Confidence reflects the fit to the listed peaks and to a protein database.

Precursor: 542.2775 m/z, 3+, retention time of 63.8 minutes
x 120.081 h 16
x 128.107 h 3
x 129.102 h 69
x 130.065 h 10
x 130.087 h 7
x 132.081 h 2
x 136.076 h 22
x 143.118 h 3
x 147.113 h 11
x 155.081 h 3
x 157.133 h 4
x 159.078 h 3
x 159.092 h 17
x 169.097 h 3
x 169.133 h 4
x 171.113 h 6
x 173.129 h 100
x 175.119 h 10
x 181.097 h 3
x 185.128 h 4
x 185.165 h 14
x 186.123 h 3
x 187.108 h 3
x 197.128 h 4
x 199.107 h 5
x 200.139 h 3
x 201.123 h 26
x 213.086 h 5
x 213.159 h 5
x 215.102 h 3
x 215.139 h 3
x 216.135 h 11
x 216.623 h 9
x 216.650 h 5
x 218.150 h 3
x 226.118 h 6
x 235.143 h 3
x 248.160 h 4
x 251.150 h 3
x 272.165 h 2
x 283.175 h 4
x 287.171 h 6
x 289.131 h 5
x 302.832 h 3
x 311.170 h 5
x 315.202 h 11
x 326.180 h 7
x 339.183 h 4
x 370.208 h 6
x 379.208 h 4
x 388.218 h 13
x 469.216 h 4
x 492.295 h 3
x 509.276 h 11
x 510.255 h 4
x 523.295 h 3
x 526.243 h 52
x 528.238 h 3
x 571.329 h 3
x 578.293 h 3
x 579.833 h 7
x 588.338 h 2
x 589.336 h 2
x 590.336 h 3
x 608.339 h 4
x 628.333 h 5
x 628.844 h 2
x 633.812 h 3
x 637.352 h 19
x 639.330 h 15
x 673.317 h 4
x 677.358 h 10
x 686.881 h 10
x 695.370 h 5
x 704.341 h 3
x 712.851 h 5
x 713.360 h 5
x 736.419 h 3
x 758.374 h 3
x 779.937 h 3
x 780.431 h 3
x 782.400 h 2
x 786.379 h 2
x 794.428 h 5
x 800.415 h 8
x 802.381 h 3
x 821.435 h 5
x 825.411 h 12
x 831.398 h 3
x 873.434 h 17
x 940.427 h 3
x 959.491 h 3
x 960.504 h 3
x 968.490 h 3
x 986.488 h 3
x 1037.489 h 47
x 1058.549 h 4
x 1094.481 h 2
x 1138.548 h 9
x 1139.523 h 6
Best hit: SLASKTPDWLGYMR (confidence 99%)
Modified residues: none | Theoretical neutral mass: 1623.8079 Da | Share of listed intensity explained: 51% | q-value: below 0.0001 | Precursor neutral mass: 1623.811 Da
Peak assignments: [(136.076, "Imm-Y"), (143.118, "int(LG-CO)"), (157.133, "int(LA-CO)"), (159.078, "int(AS)"), (159.092, "Imm-W"), (171.113, "int(LG)"), (173.129, "a2"), (175.119, "y1"), (181.097, "int(TP-H2O)"), (185.128, "int(LA)"), (199.107, "int(TP)"), (201.123, "b2"), (213.086, "int(PD)"), (216.135, "int(SK)"), (235.143, "b5-H2O 2+"), (272.165, "b3"), (287.171, "int(ASK)"), (289.131, "y2-NH3"), (388.218, "int(ASKT)"), (469.216, "y3"), (526.243, "y4"), (588.338, "b6"), (633.812, "y10 2+"), (639.330, "y5"), (704.341, "y12-NH3 2+"), (712.851, "y12 2+"), (782.400, "b8-H2O"), (800.415, "b8"), (825.411, "y6"), (940.427, "y7"), (968.490, "b9-H2O"), (986.488, "b9"), (1037.489, "y8"), (1138.548, "y9")]

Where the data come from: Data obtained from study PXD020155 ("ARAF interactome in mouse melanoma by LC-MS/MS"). Derived from Mus musculus. NP40 lysis; anti-ARAF immunoprecipitation with protein-A magnetic beads; on-bead trypsin/LysC digestion; C18 StageTip desalting; nanoLC on a 50 cm C18 column; Q Exactive HF-X, data-dependent top-20 HCD, label-free. Sample conditions: strain: NRAS-mutated mouse melanoma cells; material: cultured melanoma cells; medium: HAM F-12 with 10% fetal bovine serum; extract: anti-ARAF immunoprecipitation, on-bead tryptic digest. Cleaved with trypsin. Instrument and fragmentation method: Q Exactive HF-X, HCD.